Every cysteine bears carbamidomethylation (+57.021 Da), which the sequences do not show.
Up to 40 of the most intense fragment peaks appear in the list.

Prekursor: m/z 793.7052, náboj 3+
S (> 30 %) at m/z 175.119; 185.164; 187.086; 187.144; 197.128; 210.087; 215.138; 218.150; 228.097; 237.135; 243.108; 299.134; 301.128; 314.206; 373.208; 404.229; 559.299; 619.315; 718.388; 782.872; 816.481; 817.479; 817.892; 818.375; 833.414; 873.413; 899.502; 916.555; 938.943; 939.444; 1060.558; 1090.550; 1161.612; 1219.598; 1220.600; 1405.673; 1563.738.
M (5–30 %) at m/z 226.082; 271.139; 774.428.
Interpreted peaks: y2+ (218.150), y3+ (404.229), y5+ (619.315), y6+ (718.388), y7+ (833.414), y9+ (1090.550), y10+ (1219.598), y11+ (1405.673), y13+ (1563.738), y14++ (817.892), y16++ (938.943), y15-NH3++ (873.413), b3-H2O+ (228.097), b4-H2O+ (299.134), y16++ isotope (939.444), y10+ isotope (1220.600)
Candidate sequences:
#1 GTSAWNQAGTWEEKDVTNWAK [99%]
Mass error: +0.4 ppm
Matched intensity: 38%
Bonds covered: 11 of 20
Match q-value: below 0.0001
Precursor neutral mass: 2378.094 Da
Residues whose order the peaks leave open: G1-W5, N6-Q7, G9-T10, E13-K14, T17-N18, A20-K21

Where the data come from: Derived from Phaeodactylum tricornutum. Cells grown in Mf medium, then 3 days iron-deficient ± 1 µM Ga(III)-DFCH; sonication with digitonin, acetone precipitation, trypsin digestion, ZipTip desalting; nanoLC C18 50 cm, 2 h gradient, Q Exactive Plus, HCD Top20 DDA. The sample: material: cells. Cleaved with trypsin. Instrument | Q Exactive Plus.